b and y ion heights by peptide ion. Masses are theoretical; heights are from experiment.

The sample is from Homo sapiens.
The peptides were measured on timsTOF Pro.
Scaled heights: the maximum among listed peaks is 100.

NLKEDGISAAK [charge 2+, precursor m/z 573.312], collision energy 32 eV
228.13,79 [b2];
356.23,71 [b3];
376.22,92 [y4];
489.30,28 [y5];
546.32,57 [y6];
657.32,58 [b6];
661.35,47 [y7];
790.39,100 [y8];
857.44,29 [b8];
918.49,37 [y9];
999.51,18 [b10];
1031.57,34 [y10]

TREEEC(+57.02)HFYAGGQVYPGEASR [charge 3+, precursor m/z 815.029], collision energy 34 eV
333.19,65 [y3];
471.69,94 [b7^2+];
516.24,71 [b4];
519.25,75 [y5];
545.22,73 [b8^2+];
616.30,44 [y6];
626.76,61 [b9^2+];
645.28,72 [b5];
662.27,100 [b10^2+];
677.82,68 [y13^2+];
690.79,51 [b11^2+];
719.30,70 [b12^2+];
779.37,36 [y7];
783.33,27 [b13^2+];
805.31,37 [b6];
832.86,39 [b14^2+];
878.44,32 [y8];
914.39,72 [b15^2+];
942.37,32 [b7];
1006.50,22 [y9];
1063.52,40 [y10];
1089.44,46 [b8];
1091.47,30 [b19^2+];
1120.54,39 [y11];
1191.58,44 [y12];
1354.64,33 [y13];
1380.56,15 [b11]

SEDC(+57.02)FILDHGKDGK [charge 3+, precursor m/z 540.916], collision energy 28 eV
319.16,72 [y3];
332.11,68 [b3];
491.77,73 [y9^2+];
492.14,34 [b4];
504.28,66 [y5];
565.30,61 [y10^2+];
641.34,50 [y6];
702.83,100 [y12^2+];
756.36,56 [y7];
767.35,66 [y13^2+];
869.45,87 [y8];
982.53,82 [y9]

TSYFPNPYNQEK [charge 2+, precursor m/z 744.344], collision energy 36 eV
352.15,38 [b3];
499.22,85 [b4];
518.26,90 [y4];
778.37,100 [y6];
892.42,35 [y7];
989.47,95 [y8];
1136.54,64 [y9];
1386.63,65 [y11]

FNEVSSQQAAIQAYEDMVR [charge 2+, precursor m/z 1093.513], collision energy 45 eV
274.19,60 [y2];
649.30,49 [y5];
792.35,68 [b7];
812.36,85 [y6];
883.40,52 [y7];
920.41,16 [b8];
991.45,58 [b9];
1011.46,43 [y8];
1175.57,72 [b11];
1195.58,55 [y10];
1266.61,9 [y11];
1394.67,100 [y12];
1609.76,43 [y14]

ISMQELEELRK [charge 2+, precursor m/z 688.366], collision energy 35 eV
416.30,8 [y3];
545.34,84 [y4];
589.27,98 [b5];
674.38,92 [y5];
787.47,100 [y6];
916.51,77 [y7];
1044.57,44 [y8]

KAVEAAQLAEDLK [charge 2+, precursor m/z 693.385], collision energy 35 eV
499.29,89 [b5];
504.27,67 [y4];
575.30,60 [y5];
811.47,61 [b8];
816.45,26 [y7];
887.48,41 [y8];
958.52,100 [y9];
1126.57,44 [b11];
1186.63,72 [y11];
1239.66,98 [b12];
1257.67,54 [y12]

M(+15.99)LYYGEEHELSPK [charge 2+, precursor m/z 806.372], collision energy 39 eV
331.20,94 [y3];
424.19,100 [b3];
444.28,69 [y4];
587.25,81 [b4];
710.38,71 [y6];
968.47,27 [y8];
1025.49,60 [y9];
1188.55,98 [y10];
1351.62,48 [y11];
1465.63,54 [b12]

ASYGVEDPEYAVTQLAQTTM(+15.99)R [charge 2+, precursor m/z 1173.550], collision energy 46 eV
379.16,100 [b4];
478.23,57 [b5];
722.30,79 [b7];
723.35,27 [y6];
836.43,23 [y7];
948.39,89 [b9];
964.49,78 [y8]

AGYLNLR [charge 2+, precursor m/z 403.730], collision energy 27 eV
288.20,23 [y2];
402.25,37 [y3];
515.33,71 [y4];
678.39,40 [y5];
735.41,100 [y6]

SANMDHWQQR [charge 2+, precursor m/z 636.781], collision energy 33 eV
431.24,100 [y3];
519.19,69 [b5];
617.32,73 [y4];
656.25,74 [b6];
754.37,92 [y5];
842.33,33 [b7];
869.40,36 [y6];
970.38,47 [b8];
1000.44,72 [y7];
1114.48,72 [y8]